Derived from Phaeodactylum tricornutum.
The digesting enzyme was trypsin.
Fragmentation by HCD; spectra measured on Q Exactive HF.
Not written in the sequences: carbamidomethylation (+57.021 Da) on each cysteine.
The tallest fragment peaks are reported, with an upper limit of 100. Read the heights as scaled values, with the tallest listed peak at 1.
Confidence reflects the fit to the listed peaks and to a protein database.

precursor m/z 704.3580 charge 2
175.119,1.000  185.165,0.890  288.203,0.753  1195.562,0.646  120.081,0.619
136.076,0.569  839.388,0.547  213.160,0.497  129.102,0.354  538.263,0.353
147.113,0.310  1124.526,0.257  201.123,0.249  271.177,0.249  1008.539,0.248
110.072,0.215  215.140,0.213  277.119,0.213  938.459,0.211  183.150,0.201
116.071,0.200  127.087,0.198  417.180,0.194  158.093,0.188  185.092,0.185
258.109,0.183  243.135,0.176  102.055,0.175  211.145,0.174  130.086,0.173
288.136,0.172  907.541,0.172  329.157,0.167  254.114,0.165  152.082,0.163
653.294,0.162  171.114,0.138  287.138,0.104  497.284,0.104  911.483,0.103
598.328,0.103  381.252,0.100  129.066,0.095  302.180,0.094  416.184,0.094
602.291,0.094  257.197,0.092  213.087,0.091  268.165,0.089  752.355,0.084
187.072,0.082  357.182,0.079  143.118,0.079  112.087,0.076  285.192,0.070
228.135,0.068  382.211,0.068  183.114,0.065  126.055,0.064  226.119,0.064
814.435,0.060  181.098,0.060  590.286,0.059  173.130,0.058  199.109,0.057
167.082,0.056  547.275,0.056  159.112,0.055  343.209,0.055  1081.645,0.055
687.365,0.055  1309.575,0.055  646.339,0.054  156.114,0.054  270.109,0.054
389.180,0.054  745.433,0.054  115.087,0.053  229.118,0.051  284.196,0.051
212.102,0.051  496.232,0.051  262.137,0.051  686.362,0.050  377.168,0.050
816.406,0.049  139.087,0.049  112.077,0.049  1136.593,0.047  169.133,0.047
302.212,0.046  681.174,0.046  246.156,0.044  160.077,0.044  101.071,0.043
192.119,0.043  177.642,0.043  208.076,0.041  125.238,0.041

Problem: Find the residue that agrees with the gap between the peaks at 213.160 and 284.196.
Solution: The residue matching the gap of 71.036 is alanine (A), residue mass 71.037.

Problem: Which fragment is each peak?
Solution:
- y1, 175.119
- a2, 185.165
- y11, 1195.562
- imm(F), 120.081
- y7, 839.388
- b2, 213.160
- y4, 538.263
- y10, 1124.526
- y8, 938.459
- y1-NH3, 158.093
- internal-AGE, 258.109
- imm(E), 102.055
- y5, 653.294
- y2-NH3, 287.138
- y6, 752.355
- imm(R-NH3), 112.087
- internal-VAG, 228.135
- b3, 284.196

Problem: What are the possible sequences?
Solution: IVAGEVSVDSFER, 99%

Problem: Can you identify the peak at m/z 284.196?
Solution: m/z 284.196 is assigned as b3, that is, the first 3 residues (IVA), charge 1+.

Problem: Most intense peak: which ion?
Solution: The peak at m/z 175.119 is assigned to y1, which represents the last residue (R), charge 1+.

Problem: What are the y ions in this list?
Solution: y1, y4, y5, y6, y7, y8, y10 and y11.

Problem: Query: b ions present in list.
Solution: b2 and b3.